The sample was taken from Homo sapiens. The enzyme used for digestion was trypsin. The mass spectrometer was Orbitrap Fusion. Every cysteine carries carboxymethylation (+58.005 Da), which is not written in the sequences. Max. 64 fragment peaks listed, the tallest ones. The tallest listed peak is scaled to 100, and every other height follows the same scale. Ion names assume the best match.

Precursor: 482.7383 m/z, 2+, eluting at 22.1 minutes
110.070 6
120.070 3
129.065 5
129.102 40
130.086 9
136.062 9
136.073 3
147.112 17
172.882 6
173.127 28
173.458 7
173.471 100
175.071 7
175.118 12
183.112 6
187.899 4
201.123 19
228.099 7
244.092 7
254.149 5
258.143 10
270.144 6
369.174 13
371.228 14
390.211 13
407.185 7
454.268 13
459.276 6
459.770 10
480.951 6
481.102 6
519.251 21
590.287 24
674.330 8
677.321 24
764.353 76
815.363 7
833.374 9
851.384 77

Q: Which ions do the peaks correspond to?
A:
175.118	y1
390.211	y3
519.251	y4
590.287	y5
677.321	y6
764.353	y7
851.384	y8
201.123	b2
833.374	y8-H2O
183.112	b2-H2O
270.144	b3-H2O
173.127	a2
175.071	internal SS
244.092	internal EN

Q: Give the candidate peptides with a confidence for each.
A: ISSSAENTR
Reliability: firm, 99%

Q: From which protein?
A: Lamina-associated polypeptide 2, isoform alpha (TMPO, P42166), residues 165 to 173.